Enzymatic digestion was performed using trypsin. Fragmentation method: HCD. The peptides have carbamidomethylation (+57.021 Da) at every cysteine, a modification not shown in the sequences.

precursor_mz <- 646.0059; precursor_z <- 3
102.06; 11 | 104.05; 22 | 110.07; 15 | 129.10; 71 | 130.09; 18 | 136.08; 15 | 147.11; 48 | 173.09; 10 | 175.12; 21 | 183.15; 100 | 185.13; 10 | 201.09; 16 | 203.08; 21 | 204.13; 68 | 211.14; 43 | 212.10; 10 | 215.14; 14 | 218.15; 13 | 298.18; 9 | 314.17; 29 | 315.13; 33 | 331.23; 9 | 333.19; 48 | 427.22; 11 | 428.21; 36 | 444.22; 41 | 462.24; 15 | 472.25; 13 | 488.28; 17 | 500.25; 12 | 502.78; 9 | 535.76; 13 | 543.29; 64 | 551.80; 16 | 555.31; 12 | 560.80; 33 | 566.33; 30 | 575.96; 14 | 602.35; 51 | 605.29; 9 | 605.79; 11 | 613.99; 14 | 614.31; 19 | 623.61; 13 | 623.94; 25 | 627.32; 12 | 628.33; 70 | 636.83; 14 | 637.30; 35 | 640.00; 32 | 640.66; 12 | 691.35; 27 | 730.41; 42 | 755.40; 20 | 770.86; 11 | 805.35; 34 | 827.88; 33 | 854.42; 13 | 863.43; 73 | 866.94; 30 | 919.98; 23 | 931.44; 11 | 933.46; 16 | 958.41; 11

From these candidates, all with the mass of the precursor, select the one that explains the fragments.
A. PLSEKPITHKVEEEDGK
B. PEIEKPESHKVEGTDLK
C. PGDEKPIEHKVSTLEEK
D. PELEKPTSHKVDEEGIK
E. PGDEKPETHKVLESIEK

PLSEKPITHKVEEEDGK (A).

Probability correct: 0.99
Assignments: immonium E = 102.06, immonium H = 110.07, y1-H2O = 129.10, y1-NH3 = 130.09, y1 = 147.11, a2 = 183.15, y2 = 204.13, b2 = 211.14, b3 = 298.18, b4 = 427.22, y9++ = 535.76, b5 = 555.31, b10++ = 566.33, y15+++ = 575.96, p-H2O+++ = 640.00, y12++ = 691.35, y13++ = 755.40, y7 = 805.35, y15-H2O++ = 854.42, y15++ = 863.43, b15++ = 866.94, y16++ = 919.98, y8 = 933.46